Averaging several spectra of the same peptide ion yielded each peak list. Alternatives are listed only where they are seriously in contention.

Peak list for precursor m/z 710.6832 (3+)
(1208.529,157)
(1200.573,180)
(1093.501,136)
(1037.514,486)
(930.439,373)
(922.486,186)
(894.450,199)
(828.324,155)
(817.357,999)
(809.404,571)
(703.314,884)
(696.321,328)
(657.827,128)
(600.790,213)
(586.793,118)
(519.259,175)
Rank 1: GHLSVSDLLDYINPDQESK (prob. 0.90)
PTMs: none | Monoisotopic mass: 2129.0277 Da | Cleavages seen: 7 of 18
Assignments:
  519.26 b10++
  600.79 b11++
  696.32 b7
  703.31 y6
  809.40 b8
  817.36 y7
  922.49 b9
  930.44 y8
  1037.51 b10
  1093.50 y9
  1200.57 b11
  1208.53 y10

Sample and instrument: In terms of species, the sample is from Zea mays. Fragmentation was carried out by CID.